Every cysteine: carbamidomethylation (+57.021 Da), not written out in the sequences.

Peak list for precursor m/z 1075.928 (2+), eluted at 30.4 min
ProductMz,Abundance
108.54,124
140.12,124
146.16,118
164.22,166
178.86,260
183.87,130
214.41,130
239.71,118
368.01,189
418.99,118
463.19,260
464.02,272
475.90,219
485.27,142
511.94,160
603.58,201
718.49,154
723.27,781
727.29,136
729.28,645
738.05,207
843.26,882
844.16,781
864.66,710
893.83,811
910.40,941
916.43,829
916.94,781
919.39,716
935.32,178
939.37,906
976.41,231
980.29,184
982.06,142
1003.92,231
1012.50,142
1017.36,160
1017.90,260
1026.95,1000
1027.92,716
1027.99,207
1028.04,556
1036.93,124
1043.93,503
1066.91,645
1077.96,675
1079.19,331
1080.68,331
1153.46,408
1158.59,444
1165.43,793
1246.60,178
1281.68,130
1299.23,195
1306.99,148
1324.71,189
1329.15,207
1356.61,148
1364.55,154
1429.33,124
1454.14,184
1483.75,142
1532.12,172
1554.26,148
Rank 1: QLLCTNEDVS[+79.9663]S[+79.9663]PASADQR (confidence 25%); QLLCTNEDVSS[+79.9663]PAS[+79.9663]ADQR (confidence 15%); QLLCTNEDVS[+79.9663]SPAS[+79.9663]ADQR (confidence 10%); QLLCT[+79.9663]NEDVSS[+79.9663]PASADQR (confidence 5%)
These differ only in where the modification sits.
Fragment annotation, taking the likeliest candidate:
- 1026.95: p-H3PO4^2
- 1066.91: p-H2O^2

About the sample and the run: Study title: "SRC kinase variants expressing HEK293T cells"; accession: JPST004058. Species of origin: Homo sapiens. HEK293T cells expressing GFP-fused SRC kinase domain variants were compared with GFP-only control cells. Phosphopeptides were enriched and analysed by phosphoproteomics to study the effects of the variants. Digestion of the proteins employed trypsin.